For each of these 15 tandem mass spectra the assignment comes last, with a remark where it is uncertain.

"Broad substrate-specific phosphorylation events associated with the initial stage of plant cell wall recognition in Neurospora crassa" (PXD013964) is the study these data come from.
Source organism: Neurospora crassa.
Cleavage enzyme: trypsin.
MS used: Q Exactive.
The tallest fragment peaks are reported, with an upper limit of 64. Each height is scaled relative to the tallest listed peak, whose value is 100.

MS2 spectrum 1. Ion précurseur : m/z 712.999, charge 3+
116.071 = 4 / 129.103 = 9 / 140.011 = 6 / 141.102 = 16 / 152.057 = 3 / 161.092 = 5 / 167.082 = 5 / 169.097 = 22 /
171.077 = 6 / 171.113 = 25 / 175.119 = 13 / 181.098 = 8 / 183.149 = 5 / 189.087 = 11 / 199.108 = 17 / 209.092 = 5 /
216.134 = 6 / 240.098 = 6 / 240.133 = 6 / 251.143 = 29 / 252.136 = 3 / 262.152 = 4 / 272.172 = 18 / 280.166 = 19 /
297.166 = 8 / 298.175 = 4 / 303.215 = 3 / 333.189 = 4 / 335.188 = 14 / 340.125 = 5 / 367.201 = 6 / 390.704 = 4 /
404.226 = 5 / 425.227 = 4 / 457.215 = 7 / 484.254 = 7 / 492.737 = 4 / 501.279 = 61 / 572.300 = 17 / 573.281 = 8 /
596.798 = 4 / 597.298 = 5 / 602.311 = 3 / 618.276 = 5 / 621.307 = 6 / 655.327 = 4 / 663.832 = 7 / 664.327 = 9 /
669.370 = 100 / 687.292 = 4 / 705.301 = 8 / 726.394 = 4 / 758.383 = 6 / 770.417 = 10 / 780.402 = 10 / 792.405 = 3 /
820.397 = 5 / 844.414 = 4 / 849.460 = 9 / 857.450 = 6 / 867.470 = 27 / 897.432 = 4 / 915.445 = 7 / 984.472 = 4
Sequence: TSSPLSKTDS(+79.97)DAPTPAPAASR
Estimated probability: 35%
Runners-up: TSS(+79.97)PLSKTDSDAPTPAPAASR [35%]; TSSPLSKT(+79.97)DSDAPTPAPAASR [15%]; TSSPLS(+79.97)KTDSDAPTPAPAASR [10%]
The fragments leave the site open.
Source protein: Arf GTPase-activating protein (NCU08811, Q7S8S4)
Species: Neurospora crassa
Peak annotations for the leading candidate:
int. AP-CO	141.102
a2	161.092
int. AP	169.097
b2-H2O	171.077
int. PT-CO	171.113
y1	175.119
int. PT-H2O	181.098
b2	189.087
int. PT	199.108
int. SK	216.134
int. APA	240.133
y5(2+)	251.143
y2	262.152
int. SPL-H2O	280.166
int. SPL	298.175
y3	333.189
y7(2+)	335.188
int. APTP	367.201
y4	404.226
y5-NH3	484.254
y5	501.279
y7	669.370
y8	770.417
y9-H2O	849.460
y9	867.470

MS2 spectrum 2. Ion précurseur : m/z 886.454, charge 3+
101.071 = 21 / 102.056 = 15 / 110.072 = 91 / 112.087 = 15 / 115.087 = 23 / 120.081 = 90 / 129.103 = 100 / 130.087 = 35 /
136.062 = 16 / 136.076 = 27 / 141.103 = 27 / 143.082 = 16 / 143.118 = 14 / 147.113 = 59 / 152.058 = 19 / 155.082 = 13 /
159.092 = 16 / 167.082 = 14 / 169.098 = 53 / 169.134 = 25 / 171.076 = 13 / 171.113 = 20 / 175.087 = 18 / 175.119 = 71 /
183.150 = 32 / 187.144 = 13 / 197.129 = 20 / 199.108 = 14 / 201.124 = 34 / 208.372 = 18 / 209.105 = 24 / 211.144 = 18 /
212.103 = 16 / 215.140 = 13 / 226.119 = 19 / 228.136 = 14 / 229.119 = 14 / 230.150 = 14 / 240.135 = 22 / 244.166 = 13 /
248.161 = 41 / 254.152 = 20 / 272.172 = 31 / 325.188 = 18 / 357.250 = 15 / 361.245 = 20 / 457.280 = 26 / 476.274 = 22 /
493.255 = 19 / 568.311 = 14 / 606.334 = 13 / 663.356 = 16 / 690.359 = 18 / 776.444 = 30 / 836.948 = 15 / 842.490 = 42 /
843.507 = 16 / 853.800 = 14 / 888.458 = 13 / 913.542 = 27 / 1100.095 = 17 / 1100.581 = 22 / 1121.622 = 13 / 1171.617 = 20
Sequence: RIQSTSSGATLS(+79.97)PAVAHAGPVIDITK
Estimated probability: 60%
Runners-up: RIQSTSSGAT(+79.97)LSPAVAHAGPVIDITK [20%]
The fragments leave the site open.
Peak annotations for the leading candidate:
imm Q	101.071
imm H	110.072
imm R-NH3	112.087
y1-H2O	129.103
y1-NH3	130.087
y1	147.113
int. AGP	226.119
y2-H2O	230.150
y2	248.161
int. GPV	254.152
int. AGPV	325.188
y3	361.245
y9(2+)	457.280
y4	476.274
b5-H2O	568.311
y8	842.490
p-H3PO4(3+)	853.800
b9	888.458
y9	913.542
b23-H3PO4(2+)	1100.095
y11	1121.622
b12-H3PO4	1171.617

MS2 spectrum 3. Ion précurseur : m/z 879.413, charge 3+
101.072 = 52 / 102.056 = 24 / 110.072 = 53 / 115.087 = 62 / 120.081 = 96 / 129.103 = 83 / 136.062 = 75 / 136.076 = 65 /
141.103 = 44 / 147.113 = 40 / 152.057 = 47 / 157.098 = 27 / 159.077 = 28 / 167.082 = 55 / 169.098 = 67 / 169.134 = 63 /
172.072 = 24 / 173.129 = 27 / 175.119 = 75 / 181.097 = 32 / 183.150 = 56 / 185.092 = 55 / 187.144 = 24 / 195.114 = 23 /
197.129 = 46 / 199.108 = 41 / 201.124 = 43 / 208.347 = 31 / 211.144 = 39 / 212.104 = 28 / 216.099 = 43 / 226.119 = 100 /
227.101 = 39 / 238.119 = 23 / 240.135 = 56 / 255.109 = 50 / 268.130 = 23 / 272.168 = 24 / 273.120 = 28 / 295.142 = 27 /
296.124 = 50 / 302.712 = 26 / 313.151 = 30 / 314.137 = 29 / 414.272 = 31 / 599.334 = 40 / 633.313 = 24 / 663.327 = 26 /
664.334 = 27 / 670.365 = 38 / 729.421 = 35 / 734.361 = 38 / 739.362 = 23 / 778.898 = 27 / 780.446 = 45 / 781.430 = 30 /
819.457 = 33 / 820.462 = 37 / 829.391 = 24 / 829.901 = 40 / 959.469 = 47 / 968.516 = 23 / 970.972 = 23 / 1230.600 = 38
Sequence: GNTLAS(+79.97)IASVPSNNPSSPTQSHFSR
Estimated probability: 40%
Runners-up: GNTLASIAS(+79.97)VPSNNPSSPTQSHFSR [25%]; GNTLASIASVPS(+79.97)NNPSSPTQSHFSR [20%]
The fragments leave the site open.
Peak annotations for the leading candidate:
imm Q	101.072
imm H	110.072
imm F	120.081
b2	172.072
y1	175.119
b3-H2O	255.109
b3	273.120
y5	633.313
y8	959.469
y11	1230.600

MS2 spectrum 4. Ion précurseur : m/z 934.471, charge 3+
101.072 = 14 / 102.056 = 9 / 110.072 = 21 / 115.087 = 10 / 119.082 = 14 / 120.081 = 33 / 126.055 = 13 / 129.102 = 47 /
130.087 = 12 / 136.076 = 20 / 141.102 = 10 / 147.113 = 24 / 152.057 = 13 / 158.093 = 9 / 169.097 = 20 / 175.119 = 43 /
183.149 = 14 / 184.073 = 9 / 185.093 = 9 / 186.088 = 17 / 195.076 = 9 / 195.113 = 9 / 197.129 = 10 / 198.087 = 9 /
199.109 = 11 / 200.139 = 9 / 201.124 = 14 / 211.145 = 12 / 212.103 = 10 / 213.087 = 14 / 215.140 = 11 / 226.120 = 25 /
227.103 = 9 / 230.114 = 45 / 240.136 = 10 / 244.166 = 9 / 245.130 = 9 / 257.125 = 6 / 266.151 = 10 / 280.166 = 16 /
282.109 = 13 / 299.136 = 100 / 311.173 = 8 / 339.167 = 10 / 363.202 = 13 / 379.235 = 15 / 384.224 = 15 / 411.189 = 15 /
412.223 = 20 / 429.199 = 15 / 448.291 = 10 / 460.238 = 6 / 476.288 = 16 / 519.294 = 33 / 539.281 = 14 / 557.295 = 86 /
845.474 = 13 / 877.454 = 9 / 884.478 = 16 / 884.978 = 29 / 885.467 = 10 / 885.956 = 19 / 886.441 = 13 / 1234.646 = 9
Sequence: TQS(+79.97)LPPPALPQLVAEQHM(+15.99)PIPPTDK
Estimated probability: 90%
Chemical formula: C122H198N31O40PS
Matched intensity: 45%
Source protein: Nucleolar essential protein 1 (NCU02428, V5IKE3)
Species: Neurospora crassa
Peak annotations:
imm Q	101.072
imm E	102.056
imm H	110.072
y1-H2O	129.102
y1-NH3	130.087
y1	147.113
b2-H2O	212.103
b2-NH3	213.087
b2	230.114
int. PPA	266.151
b3-H3PO4	299.136
int. PPPA	363.202
int. PPAL	379.235
y7(2+)	384.224
int. PPTD	411.189
b4-H3PO4	412.223
y4	460.238
int. PPPAL	476.288
y5-H2O	539.281
y5	557.295

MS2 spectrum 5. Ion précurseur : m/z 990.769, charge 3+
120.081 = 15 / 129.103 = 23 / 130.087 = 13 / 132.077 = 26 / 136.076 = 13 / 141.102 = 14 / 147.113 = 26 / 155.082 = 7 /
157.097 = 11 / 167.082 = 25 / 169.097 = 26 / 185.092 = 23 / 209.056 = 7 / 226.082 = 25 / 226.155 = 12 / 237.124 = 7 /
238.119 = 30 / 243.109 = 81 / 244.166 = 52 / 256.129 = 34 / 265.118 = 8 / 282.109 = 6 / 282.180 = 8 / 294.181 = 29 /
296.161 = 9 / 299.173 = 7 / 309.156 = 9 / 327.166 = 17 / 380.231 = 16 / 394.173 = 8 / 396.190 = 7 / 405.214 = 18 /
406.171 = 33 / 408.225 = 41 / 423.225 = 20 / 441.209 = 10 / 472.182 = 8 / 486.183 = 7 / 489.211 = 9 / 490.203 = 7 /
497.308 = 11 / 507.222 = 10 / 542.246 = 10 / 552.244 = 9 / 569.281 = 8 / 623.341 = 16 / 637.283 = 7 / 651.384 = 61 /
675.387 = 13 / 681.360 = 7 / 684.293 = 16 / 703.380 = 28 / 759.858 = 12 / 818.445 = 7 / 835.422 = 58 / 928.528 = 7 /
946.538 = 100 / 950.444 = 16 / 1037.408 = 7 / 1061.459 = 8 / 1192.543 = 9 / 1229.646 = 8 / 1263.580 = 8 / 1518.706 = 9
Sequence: EDSATTS(+79.97)PGSASPALPSAANQDPDSIEFK
Estimated probability: 30%
Runners-up: EDS(+79.97)ATTSPGSASPALPSAANQDPDSIEFK [20%]; EDSATTSPGSAS(+79.97)PALPSAANQDPDSIEFK [15%]; EDSAT(+79.97)TSPGSASPALPSAANQDPDSIEFK [10%]
The fragments leave the site open.
Peak annotations for the leading candidate:
imm F	120.081
y1-H2O	129.103
y1-NH3	130.087
y1	147.113
int. ASP-H2O	238.119
int. ASP	256.129
int. PAL	282.180
y2	294.181
int. ASPA	327.166
y3-H2O	405.214
y3	423.225
int. PSAAN	441.209
b5-H2O	486.183
int. PDSIE	542.246
y5	623.341
y14(2+)	759.858
y7	835.422
y8	950.444
y10	1192.543
y11	1263.580
y14	1518.706

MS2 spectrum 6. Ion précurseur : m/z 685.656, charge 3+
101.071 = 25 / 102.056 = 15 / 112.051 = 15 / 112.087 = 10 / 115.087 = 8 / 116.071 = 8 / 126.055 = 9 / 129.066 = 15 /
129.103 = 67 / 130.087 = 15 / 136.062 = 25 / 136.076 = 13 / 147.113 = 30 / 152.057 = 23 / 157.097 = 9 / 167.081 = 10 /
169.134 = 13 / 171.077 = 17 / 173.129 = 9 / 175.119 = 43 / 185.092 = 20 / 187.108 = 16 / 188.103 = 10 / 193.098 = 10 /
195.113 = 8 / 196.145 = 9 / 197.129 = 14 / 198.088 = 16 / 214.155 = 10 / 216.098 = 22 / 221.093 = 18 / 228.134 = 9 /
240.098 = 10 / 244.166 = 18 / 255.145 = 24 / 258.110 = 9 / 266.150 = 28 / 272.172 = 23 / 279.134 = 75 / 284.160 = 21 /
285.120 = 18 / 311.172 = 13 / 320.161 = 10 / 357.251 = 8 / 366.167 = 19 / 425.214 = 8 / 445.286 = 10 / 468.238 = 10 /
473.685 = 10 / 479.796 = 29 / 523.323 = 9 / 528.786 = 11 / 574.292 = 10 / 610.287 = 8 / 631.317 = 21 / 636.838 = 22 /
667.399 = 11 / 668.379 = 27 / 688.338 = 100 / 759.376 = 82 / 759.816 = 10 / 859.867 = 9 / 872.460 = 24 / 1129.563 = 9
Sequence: QSINS(+79.97)TSKEQLAGGSTNPR
Estimated probability: 35%
Runners-up: QSINSTS(+79.97)KEQLAGGSTNPR [25%]; QSINST(+79.97)SKEQLAGGSTNPR [25%]; QS(+79.97)INSTSKEQLAGGSTNPR [15%]
The fragments leave the site open.
Source protein: Nucleoporin-9 (nup-9, V5IRD3)
Species: Neurospora crassa
Peak annotations for the leading candidate:
a1	101.071
imm E	102.056
imm R-NH3	112.087
int. AG	129.066
y1	175.119
a2	188.103
b2-H2O	198.088
b2	216.098
int. IN	228.134
int. EQ-H2O	240.098
y2-NH3	255.145
int. EQ	258.110
y2	272.172
b3-H2O	311.172
b4-H2O	425.214
y5	574.292
y6	631.317
y7	688.338
y8	759.376
y9	872.460
y11	1129.563

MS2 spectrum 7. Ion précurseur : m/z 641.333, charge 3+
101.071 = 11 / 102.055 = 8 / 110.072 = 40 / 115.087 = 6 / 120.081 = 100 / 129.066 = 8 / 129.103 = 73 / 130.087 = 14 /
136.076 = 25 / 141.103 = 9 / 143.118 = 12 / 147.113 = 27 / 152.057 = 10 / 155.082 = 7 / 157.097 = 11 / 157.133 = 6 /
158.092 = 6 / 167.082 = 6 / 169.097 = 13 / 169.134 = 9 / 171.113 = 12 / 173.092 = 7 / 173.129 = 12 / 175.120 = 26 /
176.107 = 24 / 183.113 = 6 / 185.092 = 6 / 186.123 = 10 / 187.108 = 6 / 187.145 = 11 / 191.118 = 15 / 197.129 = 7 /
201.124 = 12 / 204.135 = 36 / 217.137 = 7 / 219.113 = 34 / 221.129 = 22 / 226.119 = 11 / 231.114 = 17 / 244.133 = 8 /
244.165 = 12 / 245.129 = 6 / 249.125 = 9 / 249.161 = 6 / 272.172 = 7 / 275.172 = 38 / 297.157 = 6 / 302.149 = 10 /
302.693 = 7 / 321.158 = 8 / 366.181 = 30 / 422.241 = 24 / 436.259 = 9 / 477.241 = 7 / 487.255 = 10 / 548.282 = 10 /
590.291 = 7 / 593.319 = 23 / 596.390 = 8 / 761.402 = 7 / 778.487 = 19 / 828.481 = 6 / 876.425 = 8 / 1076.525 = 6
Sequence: FTAVADKINDTTQEQIK
Estimated probability: 60%
Peak annotations:
imm Q	101.071
imm E	102.055
imm F	120.081
y1-H2O	129.103
y1-NH3	130.087
y1	147.113
a2	221.129
b2-H2O	231.114
b2	249.125
b3-H2O	302.149
y9	1076.525

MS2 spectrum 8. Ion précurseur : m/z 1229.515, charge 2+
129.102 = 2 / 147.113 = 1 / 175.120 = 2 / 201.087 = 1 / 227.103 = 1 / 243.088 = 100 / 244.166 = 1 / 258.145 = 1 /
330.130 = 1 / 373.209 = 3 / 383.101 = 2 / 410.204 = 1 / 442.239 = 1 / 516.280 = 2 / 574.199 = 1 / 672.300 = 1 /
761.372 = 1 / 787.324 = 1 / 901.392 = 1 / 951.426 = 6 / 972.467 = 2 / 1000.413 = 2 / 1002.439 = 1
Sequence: SGLSNPPTNFDDITGDESAS(+79.97)PEK
Estimated probability: 70%
Runners-up: SGLSNPPTNFDDITGDES(+79.97)ASPEK [20%]
The fragments leave the site open.
Source protein: Hypercellular protein HypA (NCU06715, Q1K6X6)
Species: Neurospora crassa
Peak annotations for the leading candidate:
y1-H2O	129.102
y1	147.113
b3	258.145
y3	373.209
y9-H3PO4	901.392
y18-H3PO4(2+)	951.426
y18(2+)	1000.413
y10-H3PO4	1002.439

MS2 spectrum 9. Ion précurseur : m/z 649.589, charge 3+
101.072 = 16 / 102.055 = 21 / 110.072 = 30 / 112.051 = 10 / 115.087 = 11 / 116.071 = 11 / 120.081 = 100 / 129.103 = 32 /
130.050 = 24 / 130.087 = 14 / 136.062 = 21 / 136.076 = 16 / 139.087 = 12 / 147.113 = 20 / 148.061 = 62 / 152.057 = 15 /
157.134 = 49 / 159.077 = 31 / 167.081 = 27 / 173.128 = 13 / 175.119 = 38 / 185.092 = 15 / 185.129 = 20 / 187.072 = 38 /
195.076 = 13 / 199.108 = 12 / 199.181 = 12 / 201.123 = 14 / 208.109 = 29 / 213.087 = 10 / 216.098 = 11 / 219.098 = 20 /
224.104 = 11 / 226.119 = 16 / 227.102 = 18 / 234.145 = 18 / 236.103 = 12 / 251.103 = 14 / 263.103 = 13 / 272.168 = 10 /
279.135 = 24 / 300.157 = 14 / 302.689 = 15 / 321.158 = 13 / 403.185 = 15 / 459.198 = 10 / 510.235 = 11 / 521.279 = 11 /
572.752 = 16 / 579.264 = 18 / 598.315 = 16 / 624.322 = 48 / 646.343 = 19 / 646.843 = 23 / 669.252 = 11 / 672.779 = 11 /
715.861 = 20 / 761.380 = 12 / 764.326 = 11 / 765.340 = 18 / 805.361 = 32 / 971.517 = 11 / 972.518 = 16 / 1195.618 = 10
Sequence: DGGS(+79.97)PADSLFDPETDESK
Estimated probability: 65%
Runners-up: DGGSPADS(+79.97)LFDPETDESK [25%]
The fragments leave the site open.
Source protein: TeaA receptor TeaR (NCU03667, Q1K815)
Species: Neurospora crassa
Peak annotations for the leading candidate:
imm E	102.055
imm F	120.081
y1-H2O	129.103
y1-NH3	130.087
y1	147.113
y2	234.145
y7(2+)	403.185
y5	579.264
b8-H3PO4	669.252
y7	805.361

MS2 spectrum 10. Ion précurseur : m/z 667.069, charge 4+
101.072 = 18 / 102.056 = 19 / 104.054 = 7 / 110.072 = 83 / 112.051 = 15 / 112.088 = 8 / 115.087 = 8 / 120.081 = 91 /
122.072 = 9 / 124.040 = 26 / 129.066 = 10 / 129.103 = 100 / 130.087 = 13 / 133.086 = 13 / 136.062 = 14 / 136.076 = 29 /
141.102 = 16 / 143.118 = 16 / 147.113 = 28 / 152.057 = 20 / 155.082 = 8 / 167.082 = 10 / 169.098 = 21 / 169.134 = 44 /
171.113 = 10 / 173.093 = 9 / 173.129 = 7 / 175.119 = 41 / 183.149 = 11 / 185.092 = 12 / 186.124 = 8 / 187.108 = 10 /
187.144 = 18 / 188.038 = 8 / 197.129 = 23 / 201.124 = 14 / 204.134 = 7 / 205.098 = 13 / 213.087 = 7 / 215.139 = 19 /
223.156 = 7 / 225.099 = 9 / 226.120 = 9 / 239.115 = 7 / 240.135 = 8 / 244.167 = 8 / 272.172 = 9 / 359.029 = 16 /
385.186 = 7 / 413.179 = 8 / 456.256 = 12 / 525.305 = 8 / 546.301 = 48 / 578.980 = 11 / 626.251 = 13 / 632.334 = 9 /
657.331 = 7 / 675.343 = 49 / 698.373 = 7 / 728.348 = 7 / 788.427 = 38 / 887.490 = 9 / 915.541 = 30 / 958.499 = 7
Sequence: SSTHSGS(+79.97)PYGQRPMKPVIEGQVSR
Estimated probability: 55%
Runners-up: SSTHS(+79.97)GSPYGQRPMKPVIEGQVSR [20%]; SSTHSGSPY(+79.97)GQRPMKPVIEGQVSR [10%]
The fragments leave the site open.
Source protein: Rho GAP domain-containing protein (NCU02524, Q7SHT9)
Species: Neurospora crassa
Peak annotations for the leading candidate:
imm Q	101.072
imm E	102.056
imm M	104.054
imm H	110.072
imm R-NH3	112.088
imm Y	136.076
y1	175.119
a4	385.186
b4	413.179
y5	546.301
b7-H3PO4	626.251
y6-H2O	657.331
y6	675.343
y7	788.427
y8	887.490

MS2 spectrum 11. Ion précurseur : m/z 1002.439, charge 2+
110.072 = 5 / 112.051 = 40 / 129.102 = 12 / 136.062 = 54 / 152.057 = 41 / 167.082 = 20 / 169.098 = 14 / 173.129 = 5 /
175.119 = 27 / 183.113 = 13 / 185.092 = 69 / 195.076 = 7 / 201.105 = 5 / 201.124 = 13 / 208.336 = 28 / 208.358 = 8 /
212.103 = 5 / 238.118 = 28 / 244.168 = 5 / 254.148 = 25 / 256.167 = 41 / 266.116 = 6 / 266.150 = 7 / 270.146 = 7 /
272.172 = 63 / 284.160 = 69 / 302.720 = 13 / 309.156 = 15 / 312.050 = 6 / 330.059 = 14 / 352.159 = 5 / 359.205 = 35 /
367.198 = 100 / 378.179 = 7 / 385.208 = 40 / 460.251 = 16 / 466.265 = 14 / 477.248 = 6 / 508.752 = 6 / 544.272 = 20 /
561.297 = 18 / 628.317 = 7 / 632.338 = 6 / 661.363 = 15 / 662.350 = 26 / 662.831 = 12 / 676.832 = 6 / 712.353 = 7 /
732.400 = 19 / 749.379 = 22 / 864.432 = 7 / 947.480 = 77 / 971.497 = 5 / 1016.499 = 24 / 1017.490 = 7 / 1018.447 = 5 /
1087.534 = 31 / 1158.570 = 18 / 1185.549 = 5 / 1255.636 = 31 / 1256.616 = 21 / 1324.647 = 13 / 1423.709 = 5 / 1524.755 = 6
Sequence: (+42.01)-AAVTVS(+79.97)PAAS(+79.97)PTSTTTSPR
Estimated probability: 99%
Chemical formula: C77H132N22O36P2
Matched intensity: 63%
Source protein: Chitin synthase activator (NCU09322, V5IRJ9)
Species: Neurospora crassa
Peak annotations:
b2-H2O	167.082
int. PA	169.098
int. VT-CO	173.129
y1	175.119
int. VT-H2O	183.113
b2	185.092
int. VT	201.124
a3	256.167
b3-H2O	266.150
y2	272.172
b3	284.160
y3	359.205
b4-H2O	367.198
b4	385.208
y4	460.251
b5-H2O	466.265
y10-H3PO4(2+)	508.752
y5-NH3	544.272
y5	561.297
y13-H3PO4(2+)	628.317
y6	662.350
y7	749.379
y9	947.480
y10-H3PO4	1016.499
y11-H3PO4	1087.534
y12-H3PO4	1158.570
y13-H3PO4	1255.636

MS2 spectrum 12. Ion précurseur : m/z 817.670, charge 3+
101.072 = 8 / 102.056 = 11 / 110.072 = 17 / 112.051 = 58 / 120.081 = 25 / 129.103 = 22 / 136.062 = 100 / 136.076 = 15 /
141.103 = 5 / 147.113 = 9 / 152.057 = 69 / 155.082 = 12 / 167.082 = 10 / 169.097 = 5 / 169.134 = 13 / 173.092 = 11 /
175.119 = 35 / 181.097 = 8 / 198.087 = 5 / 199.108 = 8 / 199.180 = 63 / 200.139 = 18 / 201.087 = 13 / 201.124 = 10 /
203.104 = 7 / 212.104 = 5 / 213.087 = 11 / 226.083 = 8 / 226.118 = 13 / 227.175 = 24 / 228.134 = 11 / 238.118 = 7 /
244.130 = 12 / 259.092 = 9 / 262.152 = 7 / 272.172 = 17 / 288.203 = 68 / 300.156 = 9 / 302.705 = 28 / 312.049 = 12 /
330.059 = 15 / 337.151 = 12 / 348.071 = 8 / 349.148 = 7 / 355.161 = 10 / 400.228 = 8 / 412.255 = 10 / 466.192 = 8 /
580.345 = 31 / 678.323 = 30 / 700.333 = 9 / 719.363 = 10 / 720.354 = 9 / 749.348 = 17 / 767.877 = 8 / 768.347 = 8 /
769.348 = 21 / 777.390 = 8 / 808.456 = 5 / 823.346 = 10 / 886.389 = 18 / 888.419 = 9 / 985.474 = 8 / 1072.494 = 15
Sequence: LIETS(+79.97)SSSS(+79.97)PTSEVHSSGDDLR
Estimated probability: 10%
Runners-up: LIETSS(+79.97)SSS(+79.97)PTSEVHSSGDDLR [10%]; LIETSSSS(+79.97)S(+79.97)PTSEVHSSGDDLR [10%]; LIET(+79.97)SSSSS(+79.97)PTSEVHSSGDDLR [10%]
The fragments leave the site open.
Peak annotations for the leading candidate:
imm E	102.056
imm H	110.072
y1	175.119
a2	199.180
b2	227.175
y2	288.203
y13(2+)	700.333
y7	749.348
y8	886.389
y9	985.474

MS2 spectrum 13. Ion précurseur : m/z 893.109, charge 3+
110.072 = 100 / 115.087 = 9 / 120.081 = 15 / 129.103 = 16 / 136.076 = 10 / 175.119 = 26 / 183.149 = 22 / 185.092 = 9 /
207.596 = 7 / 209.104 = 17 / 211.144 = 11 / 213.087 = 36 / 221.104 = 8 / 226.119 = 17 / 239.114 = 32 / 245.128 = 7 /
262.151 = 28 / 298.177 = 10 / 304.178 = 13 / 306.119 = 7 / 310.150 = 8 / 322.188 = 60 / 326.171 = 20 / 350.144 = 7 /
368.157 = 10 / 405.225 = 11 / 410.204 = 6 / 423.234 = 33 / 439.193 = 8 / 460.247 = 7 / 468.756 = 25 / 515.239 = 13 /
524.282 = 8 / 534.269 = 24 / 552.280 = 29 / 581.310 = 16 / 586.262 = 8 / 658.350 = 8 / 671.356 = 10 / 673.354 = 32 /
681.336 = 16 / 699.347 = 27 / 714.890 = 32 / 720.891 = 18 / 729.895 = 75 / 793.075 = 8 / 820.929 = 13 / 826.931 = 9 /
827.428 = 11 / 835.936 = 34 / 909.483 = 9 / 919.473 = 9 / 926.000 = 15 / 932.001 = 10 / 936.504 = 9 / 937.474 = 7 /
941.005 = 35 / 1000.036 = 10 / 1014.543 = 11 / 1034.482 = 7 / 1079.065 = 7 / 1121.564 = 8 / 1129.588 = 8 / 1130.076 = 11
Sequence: IAHTEFPIPDIPSPQPPARPSS(+79.97)SR
Estimated probability: 65%
Runners-up: IAHTEFPIPDIPSPQPPARPS(+79.97)SSR [30%]; IAHTEFPIPDIPSPQPPARPSSS(+79.97)R [5%]
The fragments leave the site open.
Source protein: Protein phosphatase 4 core regulatory subunit R2 (NCU00900, Q7SCV4)
Species: Neurospora crassa
Peak annotations for the leading candidate:
imm H	110.072
imm F	120.081
y1	175.119
int. PI-CO	183.149
int. PS	185.092
int. AH	209.104
int. PI	211.144
int. PD	213.087
int. HT-H2O	221.104
int. PQ	226.119
int. HT	239.114
y2-NH3	245.128
y2	262.151
int. IPS	298.177
b3-H2O	304.178
int. AHT	310.150
b3	322.188
int. IPD	326.171
int. HTE-H2O	350.144
int. HTE	368.157
b4-H2O	405.225
int. PSPQ	410.204
b4	423.234
int. AHTE	439.193
y9-H3PO4(2+)	468.756
a5	524.282
b5-H2O	534.269
b5	552.280
y11-H3PO4(2+)	581.310
y6-H3PO4	671.356
y13-H3PO4(2+)	673.354
b6-H2O	681.336
b6	699.347
y14-H3PO4(2+)	729.895
y16-H3PO4(2+)	835.936
b8	909.483
b17(2+)	919.473
y9-H3PO4	936.504
y18-H3PO4(2+)	941.005
y19-H3PO4(2+)	1014.543
y9	1034.482
y20-H3PO4(2+)	1079.065
b10	1121.564
y21-H3PO4(2+)	1129.588

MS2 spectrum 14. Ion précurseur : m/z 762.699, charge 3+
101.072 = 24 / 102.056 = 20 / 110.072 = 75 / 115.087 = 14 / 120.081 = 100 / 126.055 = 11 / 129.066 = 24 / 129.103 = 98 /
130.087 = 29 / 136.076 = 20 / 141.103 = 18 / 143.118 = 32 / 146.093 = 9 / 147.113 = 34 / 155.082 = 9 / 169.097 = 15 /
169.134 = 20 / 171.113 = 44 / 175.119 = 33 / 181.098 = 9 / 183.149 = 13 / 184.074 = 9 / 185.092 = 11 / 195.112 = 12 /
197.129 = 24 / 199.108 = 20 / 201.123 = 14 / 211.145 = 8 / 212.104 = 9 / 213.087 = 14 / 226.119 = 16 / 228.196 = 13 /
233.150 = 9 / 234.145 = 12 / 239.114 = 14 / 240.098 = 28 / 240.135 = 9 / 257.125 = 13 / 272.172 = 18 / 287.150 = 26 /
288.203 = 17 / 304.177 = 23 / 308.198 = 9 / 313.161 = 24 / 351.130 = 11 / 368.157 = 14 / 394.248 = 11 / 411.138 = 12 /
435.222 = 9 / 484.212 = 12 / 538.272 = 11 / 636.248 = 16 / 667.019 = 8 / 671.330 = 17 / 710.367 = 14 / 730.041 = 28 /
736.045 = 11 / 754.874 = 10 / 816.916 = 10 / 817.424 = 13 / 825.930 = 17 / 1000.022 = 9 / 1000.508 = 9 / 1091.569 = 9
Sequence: SRS(+79.97)PQPPHVEPDRTSTLSSK
Estimated probability: 60%
Runners-up: S(+79.97)RSPQPPHVEPDRTSTLSSK [25%]
The fragments leave the site open.
Source protein: MesA protein (NCU00172, Q7RXB5)
Species: Neurospora crassa
Peak annotations for the leading candidate:
imm Q	101.072
imm E	102.056
imm H	110.072
y1-H2O	129.103
y1-NH3	130.087
y1	147.113
y2	234.145
b3-H3PO4	313.161
b3	411.138
b8-H3PO4(2+)	435.222
b8(2+)	484.212
b5-H3PO4	538.272
b5	636.248
p-H3PO4(3+)	730.041
y15-H2O(2+)	816.916
y15-H2O(2+) M+1	817.424
y15(2+)	825.930
y10	1091.569

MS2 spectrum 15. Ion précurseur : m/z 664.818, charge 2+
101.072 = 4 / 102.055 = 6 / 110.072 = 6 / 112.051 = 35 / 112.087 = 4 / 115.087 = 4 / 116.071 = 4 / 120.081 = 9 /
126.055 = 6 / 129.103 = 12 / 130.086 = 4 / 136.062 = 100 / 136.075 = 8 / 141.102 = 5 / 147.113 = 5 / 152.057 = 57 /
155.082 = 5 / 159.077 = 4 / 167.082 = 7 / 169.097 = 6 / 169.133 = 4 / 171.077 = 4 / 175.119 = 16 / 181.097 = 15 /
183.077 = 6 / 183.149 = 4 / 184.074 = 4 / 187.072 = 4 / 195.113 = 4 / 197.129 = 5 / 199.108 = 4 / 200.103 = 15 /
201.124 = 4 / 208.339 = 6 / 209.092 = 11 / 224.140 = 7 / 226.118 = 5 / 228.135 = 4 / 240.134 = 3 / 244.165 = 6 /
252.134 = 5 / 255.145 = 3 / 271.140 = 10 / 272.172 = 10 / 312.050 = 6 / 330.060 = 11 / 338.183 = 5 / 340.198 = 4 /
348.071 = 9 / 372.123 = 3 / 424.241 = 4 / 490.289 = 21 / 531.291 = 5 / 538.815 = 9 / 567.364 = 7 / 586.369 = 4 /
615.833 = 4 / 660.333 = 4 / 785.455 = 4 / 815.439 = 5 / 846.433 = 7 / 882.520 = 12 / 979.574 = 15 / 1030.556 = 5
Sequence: (-17.03)-QMEAASQTNLPR
Estimated probability: 90%
Chemical formula: C54H89N17O20S
Matched intensity: 9%
Source protein: Uncharacterized protein (NCU01391, Q1K6Z4)
Species: Neurospora crassa
Peak annotations:
imm Q	101.072
imm E	102.055
imm R-NH3	112.087
y1	175.119
y2-NH3	255.145
y2	272.172
b3	372.123
y7	815.439